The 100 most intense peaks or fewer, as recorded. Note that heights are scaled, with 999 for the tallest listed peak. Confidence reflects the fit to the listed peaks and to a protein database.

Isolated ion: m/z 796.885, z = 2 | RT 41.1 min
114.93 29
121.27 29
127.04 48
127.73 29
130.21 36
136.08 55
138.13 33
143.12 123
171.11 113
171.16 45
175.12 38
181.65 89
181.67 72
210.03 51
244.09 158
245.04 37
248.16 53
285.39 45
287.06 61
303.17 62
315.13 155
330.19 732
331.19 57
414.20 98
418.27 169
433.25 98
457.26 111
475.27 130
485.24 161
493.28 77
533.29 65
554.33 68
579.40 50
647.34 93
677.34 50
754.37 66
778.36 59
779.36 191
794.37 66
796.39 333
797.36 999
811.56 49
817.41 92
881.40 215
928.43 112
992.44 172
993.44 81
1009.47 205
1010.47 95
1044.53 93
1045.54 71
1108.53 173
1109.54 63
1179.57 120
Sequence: AVDQAVQSM[Oxidation]GGN[Deamidated]GLTK
Certainty: confident
Mods: oxidation on M9 and deamidation on N12 | Chemical formula: C64H109N19O26S | Monoisotopic mass: 1591.7512 Da | Explained intensity: 34% | Cleavages seen: 10 of 15 | Source protein: Acyl-CoA dehydrogenase FadE12 (fadE12, P9WQG3) | Position in protein: 334-349 | Neutral mass: 1591.755 Da | Order not fixed by the main ion series: A1-V2, D3-Q4, G13-L14, T15-K16
Matched peaks: 143.12 a2 | 171.11 b2 | 248.16 y2 | 315.13 DQA internal | 414.20 b4 | 418.27 y4 | 485.24 b5 | 533.29 y5 | 647.34 y7 | 794.37 y8 | 881.40 y9 | 992.44 y10-NH3 | 993.44 y10-NH3 isotope | 1009.47 y10 | 1010.47 y10 isotope | 1108.53 y11 | 1109.54 y11 isotope | 1179.57 y12

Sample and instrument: The biological material was derived from Mycobacterium tuberculosis H37Rv. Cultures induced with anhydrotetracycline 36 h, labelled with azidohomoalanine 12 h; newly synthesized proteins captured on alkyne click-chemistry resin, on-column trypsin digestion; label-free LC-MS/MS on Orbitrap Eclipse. Cleavage enzyme: trypsin. Note that the instrument was Orbitrap Eclipse.